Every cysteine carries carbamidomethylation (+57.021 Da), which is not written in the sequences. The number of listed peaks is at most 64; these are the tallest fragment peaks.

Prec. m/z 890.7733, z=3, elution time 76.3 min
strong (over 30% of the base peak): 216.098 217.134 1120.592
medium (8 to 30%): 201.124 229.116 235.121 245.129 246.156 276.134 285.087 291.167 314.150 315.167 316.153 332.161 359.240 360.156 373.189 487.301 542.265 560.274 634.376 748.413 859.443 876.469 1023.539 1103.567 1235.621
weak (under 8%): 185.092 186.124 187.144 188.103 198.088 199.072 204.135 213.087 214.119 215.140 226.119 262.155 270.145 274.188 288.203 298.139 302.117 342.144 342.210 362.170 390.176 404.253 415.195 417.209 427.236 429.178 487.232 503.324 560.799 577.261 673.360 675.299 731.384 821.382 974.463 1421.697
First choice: TNVFDPFSLDLWDPFQNFQLAR
Confidence: 99%
Chemical formula: C126H176N30O35
Backbone bonds with an ion: 13 of 21
Measured neutral mass: 2669.298 Da
Residues whose order the peaks leave open: T1-N2, F4-D5, P6-F7, S8-L11, N17-F18, A21-R22
Peaks accounted for:
mz,ion
185.09,DP-28 internal
186.12,NV-28 internal
188.10,a2
198.09,b2-18
199.07,b2-17
201.12,SL internal
213.09,DP internal
214.12,NV internal
216.10,b2
217.13,PF-28 internal
245.13,PF internal
246.16,y2
276.13,FQ internal
298.14,b3-17
314.15,PFS-18 internal
315.17,b3
316.15,SLD internal
332.16,PFS internal
342.21,y3-17
359.24,y3
360.16,FDP internal
362.17,VFD internal
373.19,PFQ internal
390.18,FQN internal
415.20,DLW internal
487.23,PFQN internal
487.30,y4
560.27,PFSLD internal
560.80,y9(2+)
577.26,b5
673.36,PFSLDL internal
731.38,y6-17
748.41,y6
821.38,b7
859.44,y7-17
876.47,y7
1023.54,y8
1103.57,y9-17
1120.59,y9
1235.62,y10
1421.70,y11

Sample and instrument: For digestion, trypsin was used. How were the ions fragmented? By HCD.